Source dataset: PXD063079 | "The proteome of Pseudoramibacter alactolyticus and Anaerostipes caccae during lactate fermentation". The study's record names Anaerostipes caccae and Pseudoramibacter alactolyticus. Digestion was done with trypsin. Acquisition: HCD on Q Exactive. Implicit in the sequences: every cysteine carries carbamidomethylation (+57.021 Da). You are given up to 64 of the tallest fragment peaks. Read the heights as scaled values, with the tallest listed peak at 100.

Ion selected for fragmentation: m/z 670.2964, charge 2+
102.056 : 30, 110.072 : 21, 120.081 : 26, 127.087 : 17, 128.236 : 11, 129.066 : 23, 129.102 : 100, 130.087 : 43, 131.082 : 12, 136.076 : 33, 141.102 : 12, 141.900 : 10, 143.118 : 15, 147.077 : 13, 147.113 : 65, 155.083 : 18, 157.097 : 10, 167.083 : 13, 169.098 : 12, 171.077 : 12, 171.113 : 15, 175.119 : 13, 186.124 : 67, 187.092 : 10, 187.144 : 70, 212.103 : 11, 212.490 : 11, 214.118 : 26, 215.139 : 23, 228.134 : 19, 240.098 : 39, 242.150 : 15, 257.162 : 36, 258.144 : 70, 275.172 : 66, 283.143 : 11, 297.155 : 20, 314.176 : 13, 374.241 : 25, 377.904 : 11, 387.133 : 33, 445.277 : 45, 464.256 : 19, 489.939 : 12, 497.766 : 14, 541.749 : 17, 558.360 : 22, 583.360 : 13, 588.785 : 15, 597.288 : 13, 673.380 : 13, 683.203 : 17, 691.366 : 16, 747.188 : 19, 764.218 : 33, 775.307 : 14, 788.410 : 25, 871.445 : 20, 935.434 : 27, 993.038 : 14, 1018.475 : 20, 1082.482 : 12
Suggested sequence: EQM(ox)M(ox)DDIAVQK [almost certain]
PTMs: oxidation on M3 and oxidation on M4
Theoretical neutral mass: 1338.5796 Da
Mass error: -1.0 ppm
Explained intensity: 48%
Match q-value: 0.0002
Source protein: Trigger factor (tig, B0MBM3)
Residues: 406-416
Species: Anaerostipes caccae
Order not fixed by the main ion series: E1-Q2
Fragment assignments: {"y1-H2O": 129.10, "y2-NH3": 258.14, "y2": 275.17, "y1": 147.11, "y4": 445.28, "y1-NH3": 130.09, "b2-H2O": 240.10, "y2-H2O": 257.16, "b6-H2O": 764.22, "b3-H2O": 387.13, "a1": 102.06, "y8": 935.43, "y3": 374.24, "y7": 788.41, "y5": 558.36, "y8-CH4SO": 871.45, "y9++": 541.75, "y6": 673.38, "y9": 1082.48}